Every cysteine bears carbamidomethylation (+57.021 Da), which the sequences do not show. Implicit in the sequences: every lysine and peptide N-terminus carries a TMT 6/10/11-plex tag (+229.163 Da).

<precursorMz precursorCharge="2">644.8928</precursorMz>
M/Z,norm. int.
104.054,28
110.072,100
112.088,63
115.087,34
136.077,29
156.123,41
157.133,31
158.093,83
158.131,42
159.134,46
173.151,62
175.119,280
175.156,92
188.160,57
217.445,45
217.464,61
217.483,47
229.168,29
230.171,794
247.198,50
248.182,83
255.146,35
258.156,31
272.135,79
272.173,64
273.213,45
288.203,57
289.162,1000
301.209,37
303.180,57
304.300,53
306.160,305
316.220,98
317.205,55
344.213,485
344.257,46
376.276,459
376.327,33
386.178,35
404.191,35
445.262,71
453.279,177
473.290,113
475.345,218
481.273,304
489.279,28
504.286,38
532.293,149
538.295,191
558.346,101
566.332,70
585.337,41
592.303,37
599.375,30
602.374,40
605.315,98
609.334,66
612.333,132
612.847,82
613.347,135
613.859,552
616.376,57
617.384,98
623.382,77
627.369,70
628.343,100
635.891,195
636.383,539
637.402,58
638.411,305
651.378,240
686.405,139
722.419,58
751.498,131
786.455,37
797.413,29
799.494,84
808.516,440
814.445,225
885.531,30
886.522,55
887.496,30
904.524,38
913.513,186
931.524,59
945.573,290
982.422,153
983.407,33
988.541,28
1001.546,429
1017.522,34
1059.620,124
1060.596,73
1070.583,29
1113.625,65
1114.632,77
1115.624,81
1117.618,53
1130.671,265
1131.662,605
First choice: NHGLYVK
Posterior probability: 0.99
Formula: C54[13C]8H99N13[15N]2O14
Calculated monoisotopic mass: 1287.7705 Da
Bond coverage: 6 of 6
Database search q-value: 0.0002
Neutral mass: 1287.771 Da
Residues the ladder does not order: none
Peak annotations: 110.07 -> immonium H, 136.08 -> immonium Y, 230.17 -> cleaved tag, 316.22 -> a1, 344.21 -> b1, 376.28 -> y1, 453.28 -> a2, 473.29 -> y6++, 475.35 -> y2, 481.27 -> b2, 538.30 -> b3, 623.38 -> a4, 635.89 -> precursor-H2O++, 636.38 -> precursor-NH3++, 638.41 -> y3, 651.38 -> b4, 751.50 -> y4, 797.41 -> b5-NH3, 808.52 -> y5, 814.45 -> b5, 913.51 -> b6, 945.57 -> y6

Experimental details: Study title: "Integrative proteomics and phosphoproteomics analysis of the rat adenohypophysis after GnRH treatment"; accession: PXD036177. Species: Rattus norvegicus. Sample details: material: adenohypophysis; multiplexed conditions: negative control and GnRH (gonadorelin) treated. The peptides come from proteins digested with trypsin. How were the spectra acquired? On Q Exactive HF, using HCD.